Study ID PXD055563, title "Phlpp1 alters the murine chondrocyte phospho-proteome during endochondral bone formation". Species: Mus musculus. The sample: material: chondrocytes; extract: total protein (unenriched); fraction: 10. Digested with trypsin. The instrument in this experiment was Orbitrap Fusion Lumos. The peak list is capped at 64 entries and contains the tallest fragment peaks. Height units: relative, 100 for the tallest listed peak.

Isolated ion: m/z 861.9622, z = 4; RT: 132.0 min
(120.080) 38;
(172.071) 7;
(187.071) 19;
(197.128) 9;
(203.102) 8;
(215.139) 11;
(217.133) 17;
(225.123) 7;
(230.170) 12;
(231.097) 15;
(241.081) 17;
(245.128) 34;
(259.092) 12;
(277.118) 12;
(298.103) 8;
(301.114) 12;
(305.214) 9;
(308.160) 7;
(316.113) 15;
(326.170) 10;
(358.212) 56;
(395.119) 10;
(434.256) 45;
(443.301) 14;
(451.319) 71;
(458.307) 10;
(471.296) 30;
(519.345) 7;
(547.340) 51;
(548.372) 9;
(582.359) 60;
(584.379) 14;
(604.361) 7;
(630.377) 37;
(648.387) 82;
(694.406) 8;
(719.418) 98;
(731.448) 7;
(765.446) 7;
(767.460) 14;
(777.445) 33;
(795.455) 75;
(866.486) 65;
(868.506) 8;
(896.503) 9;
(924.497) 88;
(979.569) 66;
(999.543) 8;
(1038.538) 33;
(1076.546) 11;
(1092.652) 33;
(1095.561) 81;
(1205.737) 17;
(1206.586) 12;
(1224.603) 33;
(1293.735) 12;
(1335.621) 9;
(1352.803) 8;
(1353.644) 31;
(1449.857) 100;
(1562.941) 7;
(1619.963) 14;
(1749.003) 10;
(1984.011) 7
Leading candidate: [+304.2071]-EITFENGEELTEEGLPFLILFHMK[+304.2071], very high, 99%
PTMs: a TMTpro tag on the N-terminus and a TMTpro tag on K24 | Monoisotopic mass: 3443.8184 Da | Precursor error: +0.4 ppm | Cleavages seen: 21 of 23 | From protein: Endoplasmic reticulum resident protein 44 (Erp44, Q9D1Q6) | Location: 247-270 | Protein's organism: Mus musculus
Fragment matches:
m/z 120.080: F immonium
m/z 172.071: int NG
m/z 187.071: int GE
m/z 197.128: int IT-H2O
m/z 203.102: int TE-CO
m/z 215.139: int IT
m/z 217.133: int PF-CO
m/z 231.097: int TE
m/z 241.081: int EE-H2O
m/z 245.128: int PF
m/z 259.092: int EE
m/z 277.118: int FE
m/z 298.103: int GEE-H2O
m/z 301.114: int ENG
m/z 305.214: whole tag
m/z 316.113: int GEE
m/z 358.212: int LPF
m/z 434.256: b1
m/z 451.319: y1
m/z 471.296: int LPFL
m/z 519.345: a2
m/z 547.340: b2
m/z 582.359: y2
m/z 584.379: int PFLIL
m/z 630.377: b3-H2O
m/z 648.387: b3
m/z 719.418: y3
m/z 731.448: int PFLILF
m/z 767.460: a4
m/z 777.445: b4-H2O
m/z 795.455: b4
m/z 866.486: y4
m/z 896.503: a5
m/z 924.497: b5
m/z 979.569: y5
m/z 1038.538: b6
m/z 1092.652: y6
m/z 1095.561: b7
m/z 1205.737: y7
m/z 1206.586: b8-H2O
m/z 1224.603: b8
m/z 1352.803: y8
m/z 1353.644: b9
m/z 1449.857: y9
m/z 1562.941: y10
m/z 1619.963: y11
m/z 1749.003: y12